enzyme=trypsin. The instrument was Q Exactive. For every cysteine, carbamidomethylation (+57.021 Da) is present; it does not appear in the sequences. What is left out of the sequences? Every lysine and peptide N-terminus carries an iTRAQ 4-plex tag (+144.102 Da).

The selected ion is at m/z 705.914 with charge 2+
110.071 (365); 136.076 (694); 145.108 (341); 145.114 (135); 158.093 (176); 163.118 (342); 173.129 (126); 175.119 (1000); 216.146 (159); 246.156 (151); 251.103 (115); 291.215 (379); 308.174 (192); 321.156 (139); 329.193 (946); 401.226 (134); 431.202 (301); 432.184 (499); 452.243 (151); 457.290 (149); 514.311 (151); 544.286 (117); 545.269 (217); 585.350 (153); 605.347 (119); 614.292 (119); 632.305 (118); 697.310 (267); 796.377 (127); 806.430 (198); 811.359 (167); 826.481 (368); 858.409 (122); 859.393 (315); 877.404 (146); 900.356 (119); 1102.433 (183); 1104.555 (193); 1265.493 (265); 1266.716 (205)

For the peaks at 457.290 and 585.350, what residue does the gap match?
The spacing of 128.060 matches glutamine (Q), whose residue mass is 128.059.

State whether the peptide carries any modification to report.
The answer is no.

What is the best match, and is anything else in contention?
ALQQPLEQLAR
Match confidence: firm, 99%

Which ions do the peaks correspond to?
175.12 -> y1, 826.48 -> y7, 145.11 -> whole tag, 158.09 -> y1-NH3, 216.15 -> b1, 585.35 -> b4, 246.16 -> y2, 457.29 -> b3

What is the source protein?
Rho guanine nucleotide exchange factor 40 (Arhgef40, Q3UPH7), residues 1201 to 1211.

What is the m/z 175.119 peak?
The signal at m/z 175.119 is annotated y1: the last residue (R), charge 1+.

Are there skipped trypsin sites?
Count: 0.

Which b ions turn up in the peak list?
b1, b3 and b4.